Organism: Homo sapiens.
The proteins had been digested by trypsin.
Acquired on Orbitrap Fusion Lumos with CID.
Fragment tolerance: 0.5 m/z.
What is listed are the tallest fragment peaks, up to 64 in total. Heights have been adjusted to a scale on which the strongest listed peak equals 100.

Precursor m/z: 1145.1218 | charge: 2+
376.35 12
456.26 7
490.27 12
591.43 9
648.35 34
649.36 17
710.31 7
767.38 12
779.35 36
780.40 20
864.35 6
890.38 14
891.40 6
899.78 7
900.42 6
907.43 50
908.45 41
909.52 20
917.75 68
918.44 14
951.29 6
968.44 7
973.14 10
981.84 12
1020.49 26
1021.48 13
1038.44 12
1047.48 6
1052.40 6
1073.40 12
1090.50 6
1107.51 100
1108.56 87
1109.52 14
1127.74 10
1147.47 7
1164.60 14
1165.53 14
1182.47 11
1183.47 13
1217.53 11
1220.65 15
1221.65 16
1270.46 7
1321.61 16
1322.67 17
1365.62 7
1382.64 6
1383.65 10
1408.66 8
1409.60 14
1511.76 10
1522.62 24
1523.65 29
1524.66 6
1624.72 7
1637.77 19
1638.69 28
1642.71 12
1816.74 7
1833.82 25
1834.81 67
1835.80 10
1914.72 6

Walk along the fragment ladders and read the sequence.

A precursor at m/z 1145.1218 with charge 2+ means a neutral mass of 2288.229 Da.

y ions read from the C-terminal end; the starting point is water plus a proton (19.018):
y1 376.35: +357.33 = K(+229.16)
y2 490.27: +113.92 = N
y3 591.43: +101.16 = T
y4 648.35: +56.92 = G
y5 779.35: +131.00 = M
y6 907.43: +128.08 = Q
y7 1020.49: +113.06 = L/I
y8 1107.51: +87.02 = S
y9 1220.65: +113.14 = L/I
y10 1321.61: +100.96 = T
y11 1408.66: +87.05 = S
y12 1522.62: +113.96 = N
y13 1637.77: +115.15 = D
y15 1833.82: +196.05 = tentatively P + V, order unknown
MH+ - last y ion: 455.42 = a stretch that the mass alone does not identify

b ladder as read from the N-terminus, with a proton (1.007) as the base:
b ion 456.26: +455.25 = a stretch that the mass alone does not identify
b ion 767.38: +311.12 = a stretch that the mass alone does not identify
b ion 968.44: +201.06 = tentatively N + S, order unknown
b ion 1182.47: +214.03 = tentatively D + V, or L/I + T, order unknown
b ion 1382.64: +200.17 = tentatively A + E, or C + P, or L/I + S, or T + V, order unknown

That gives <gap 455.25><gap 196.05>DNSTLSLQMGTNK[TMT6plex]; these steps do not settle the rest. I and L are not distinguished.

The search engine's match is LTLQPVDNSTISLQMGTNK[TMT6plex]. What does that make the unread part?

LTLQ weighs 455.274, for the gap of 455.25.
PV weighs 196.121, for the gap of 196.05.
Whole peptide: calculated 2288.225 Da, measured 2288.229.

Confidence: 99%
Annotation: 376.35 is y1 | 456.26 is b4 | 490.27 is y2 | 591.43 is y3 | 648.35 is y4 | 649.36 is y4 iso1 | 767.38 is b7 | 779.35 is y5 | 780.40 is y5 iso1 | 864.35 is b8-17 | 890.38 is y6-17 | 891.40 is y6-17 iso1 | 907.43 is y6 | 917.75 is y15^2 | 951.29 is b9-17 | 968.44 is b9 | 1020.49 is y7 | 1021.48 is y7 iso1 | 1038.44 is y17^2 | 1052.40 is b10-17 | 1090.50 is y8-17 | 1107.51 is y8 | 1108.56 is y8 iso1 | 1164.60 is b11-18 | 1182.47 is b11 | 1220.65 is y9 | 1321.61 is y10 | 1322.67 is y10 iso1 | 1365.62 is b13-17 | 1382.64 is b13 | 1408.66 is y11 | 1522.62 is y12 | 1624.72 is b15-17 | 1637.77 is y13 | 1816.74 is y15-17 | 1833.82 is y15